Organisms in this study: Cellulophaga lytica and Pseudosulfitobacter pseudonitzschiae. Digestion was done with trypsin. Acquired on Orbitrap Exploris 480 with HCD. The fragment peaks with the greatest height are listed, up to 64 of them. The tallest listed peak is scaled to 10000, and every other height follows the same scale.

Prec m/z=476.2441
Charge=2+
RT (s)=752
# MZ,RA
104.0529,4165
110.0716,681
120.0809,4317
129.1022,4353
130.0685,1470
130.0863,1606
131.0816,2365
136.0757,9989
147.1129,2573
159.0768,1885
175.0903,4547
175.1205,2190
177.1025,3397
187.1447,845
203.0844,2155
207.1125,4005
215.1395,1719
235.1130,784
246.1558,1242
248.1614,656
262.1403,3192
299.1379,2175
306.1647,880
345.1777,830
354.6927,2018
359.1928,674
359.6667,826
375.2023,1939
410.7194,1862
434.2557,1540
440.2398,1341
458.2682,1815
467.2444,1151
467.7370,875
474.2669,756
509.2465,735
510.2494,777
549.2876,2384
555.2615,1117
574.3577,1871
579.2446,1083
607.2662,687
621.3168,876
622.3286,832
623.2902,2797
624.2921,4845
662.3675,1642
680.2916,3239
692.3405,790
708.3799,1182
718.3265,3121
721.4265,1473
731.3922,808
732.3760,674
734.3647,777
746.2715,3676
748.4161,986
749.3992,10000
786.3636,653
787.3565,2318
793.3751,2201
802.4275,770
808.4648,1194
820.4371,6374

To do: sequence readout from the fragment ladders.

Converting the precursor at m/z 476.2441 (2+) to neutral mass gives 950.474 Da.

y ions: C-terminus first, starting mass water plus a proton (19.018):
y1 147.1129: +128.0951 = K
y3 434.2557: +287.1428 = a gap, perhaps M + R, or T + W
y4 549.2876: +115.0319 = D
y5 662.3675: +113.0799 = L/I
y6 749.3992: +87.0317 = S
y7 820.4371: +71.0379 = A
Step from the last y ion to MH+: 131.04 = M

Sequence with mass gaps: MASLD[287.1428 Da]K. L is written for L/I.

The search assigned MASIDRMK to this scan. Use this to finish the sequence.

Gap 287.1428 -> RM (287.142)
Whole peptide: calculated 950.468 Da, measured 950.474.

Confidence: 99%
Annotation: y1 147.1129, y3 434.2557, y4 549.2876, y5 662.3675, y6 749.3992, y6 2+ 375.2023, y7 820.4371, y7 2+ 410.7194, b2 203.0844, y1-H2O 129.1022, y1-NH3 130.0863, y6-H2O 731.3922, y6-NH3 732.3760, y7-H2O 802.4275, b7-H2O 787.3565, a2 175.0903, imm M 104.0529